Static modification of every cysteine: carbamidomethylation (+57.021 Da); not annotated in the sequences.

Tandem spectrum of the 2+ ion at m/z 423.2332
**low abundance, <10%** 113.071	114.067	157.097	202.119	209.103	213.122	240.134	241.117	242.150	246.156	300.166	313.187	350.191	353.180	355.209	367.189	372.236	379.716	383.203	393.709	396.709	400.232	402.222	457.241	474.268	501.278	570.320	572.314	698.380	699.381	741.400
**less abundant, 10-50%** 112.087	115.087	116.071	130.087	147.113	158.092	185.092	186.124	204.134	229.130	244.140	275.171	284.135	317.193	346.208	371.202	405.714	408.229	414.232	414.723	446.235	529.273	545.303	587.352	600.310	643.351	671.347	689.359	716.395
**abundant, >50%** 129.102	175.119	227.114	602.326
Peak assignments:
- 175.119: y1
- 246.156: y2
- 317.193: y3
- 446.235: y4
- 545.303: y5
- 602.326: y6
- 379.716: y7^2+
- 244.140: b2
- 400.232: b4
- 529.273: b5
- 600.310: b6
- 671.347: b7
- 158.092: y1-NH3
- 229.130: y2-NH3
- 300.166: y3-NH3
- 741.400: y7-NH3
- 371.202: y7-NH3^2+
- 227.114: b2-NH3
- 284.135: b3-NH3
- 383.203: b4-NH3
- 372.236: a4
- 501.278: a5
- 572.314: a6
- 643.351: a7
- 414.232: parent-H2O^2+
- 414.723: parent-NH3^2+
- 129.102: internal GV-CO
- 157.097: internal GV
- 112.087: R-NH3 immonium
Peptide: SRGVEAAR (near certain)
Modifications: none; Monoisotopic mass: 844.4515 Da; Precursor error: +0.4 ppm; Backbone bonds with an ion: 7 of 7; Taxon: Homo sapiens; Precursor neutral mass: 844.452 Da; Stretches of unproven order: none

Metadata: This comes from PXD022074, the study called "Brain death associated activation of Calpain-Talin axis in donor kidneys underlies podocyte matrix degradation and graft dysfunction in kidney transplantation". The material is from Homo sapiens. Sample details: run type: fraction series; material: kidney cortex biopsy, pooled; fraction: gel slice 12. Protease for the digest: trypsin. Data acquired on Q Exactive HF.